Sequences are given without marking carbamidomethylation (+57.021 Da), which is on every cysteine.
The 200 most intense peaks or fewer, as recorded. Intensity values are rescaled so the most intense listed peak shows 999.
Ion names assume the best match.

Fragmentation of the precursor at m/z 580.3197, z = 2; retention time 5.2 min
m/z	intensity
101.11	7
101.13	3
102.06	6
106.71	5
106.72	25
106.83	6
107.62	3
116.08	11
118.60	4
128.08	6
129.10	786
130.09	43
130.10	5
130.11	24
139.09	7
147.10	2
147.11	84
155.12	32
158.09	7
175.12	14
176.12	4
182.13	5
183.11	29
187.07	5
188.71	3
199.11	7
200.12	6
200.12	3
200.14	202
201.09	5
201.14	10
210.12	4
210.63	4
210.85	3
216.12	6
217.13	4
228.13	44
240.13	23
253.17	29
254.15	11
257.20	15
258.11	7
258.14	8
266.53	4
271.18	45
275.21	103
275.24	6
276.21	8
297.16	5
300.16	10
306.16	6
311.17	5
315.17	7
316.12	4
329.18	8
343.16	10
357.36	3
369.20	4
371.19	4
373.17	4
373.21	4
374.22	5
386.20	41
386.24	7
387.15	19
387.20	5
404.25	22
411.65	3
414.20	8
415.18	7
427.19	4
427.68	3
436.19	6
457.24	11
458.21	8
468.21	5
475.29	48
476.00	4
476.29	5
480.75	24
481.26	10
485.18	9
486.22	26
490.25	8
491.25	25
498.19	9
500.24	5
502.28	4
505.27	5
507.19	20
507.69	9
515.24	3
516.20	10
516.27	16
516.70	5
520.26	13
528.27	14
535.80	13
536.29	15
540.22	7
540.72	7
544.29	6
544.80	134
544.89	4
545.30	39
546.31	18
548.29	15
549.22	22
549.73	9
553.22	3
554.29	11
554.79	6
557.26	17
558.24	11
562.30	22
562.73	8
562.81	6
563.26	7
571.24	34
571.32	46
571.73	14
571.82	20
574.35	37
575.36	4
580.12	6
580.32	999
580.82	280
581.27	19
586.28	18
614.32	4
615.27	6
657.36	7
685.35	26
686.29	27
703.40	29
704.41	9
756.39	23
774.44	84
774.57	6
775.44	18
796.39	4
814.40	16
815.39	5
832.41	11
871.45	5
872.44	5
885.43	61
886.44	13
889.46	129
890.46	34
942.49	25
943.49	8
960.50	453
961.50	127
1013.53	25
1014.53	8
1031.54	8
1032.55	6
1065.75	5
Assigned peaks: y1 = 147.11, y2 = 275.21, y3 = 404.25, y4 = 475.29, y5 = 574.35, y6 = 703.40, y7 = 774.44, y8 = 889.46, y9 = 960.50, y9 2+ = 480.75, y10 2+ = 544.80, b2 = 200.14, b3 = 271.18, b4 = 386.20, b5 = 457.24, b6 = 586.28, b7 = 685.35, b8 = 756.39, b9 = 885.43, b10 = 1013.53, y1-H2O = 129.10, y1-NH3 = 130.09, y2-H2O = 257.20, y3-H2O = 386.24, y8-H2O = 871.45, y9-H2O = 942.49, y10-H2O 2+ = 535.80, y10-NH3 2+ = 536.29, b2-H2O = 182.13, b2-NH3 = 183.11, b3-H2O = 253.17, b3-NH3 = 254.15, a7 = 657.36, parent-H2O 2+ = 571.32, parent 2+ = 580.32, int AD = 187.07, int AE = 201.09, int EK-H2O = 240.13, int ADA = 258.11, int EK = 258.14, int AEV = 300.16, int AEK-H2O = 311.17, int KAD = 315.17, int DAE = 316.12, int AEK = 329.18, int AEVA = 371.19, int ADAE = 387.15, int DAEV = 415.18, Imm-K = 101.11, Imm-E = 102.06, y1-H2O M+1 = 130.11, b2 M+1 = 201.14, y2 M+1 = 276.21, y4 M+1 = 476.29, y9 2+ M+1 = 481.26, y10 2+ M+1 = 545.30, parent-H2O 2+ M+1 = 571.82, y5 M+1 = 575.36, parent 2+ M+1 = 580.82, y6 M+1 = 704.41, y7 M+1 = 775.44, y8-H2O M+1 = 872.44, b9 M+1 = 886.44, y8 M+1 = 890.46, y9-H2O M+1 = 943.49, y9 M+1 = 961.50, b10 M+1 = 1014.53
Best hit: AKADAEVAEKK
ID confidence: confident
Formula: C49H86N14O18
Precursor error: +0.3 ppm
Matched intensity: 84%
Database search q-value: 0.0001
Order not shown by the fragments: none

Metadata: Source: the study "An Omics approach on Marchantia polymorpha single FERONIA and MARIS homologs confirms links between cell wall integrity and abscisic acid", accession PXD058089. The sample analysed here came from Marchantia polymorpha. The sample: run type: fraction series; material: thallus with rhizoids; pooled conditions: Tak-1, Tak-2, Mpfer-1, Mpmri-1; extract: strong cation exchange fractionation; fraction: SCX fraction 7. The enzyme used for digestion was trypsin. Instrument: Q Exactive Plus (fragmentation by HCD).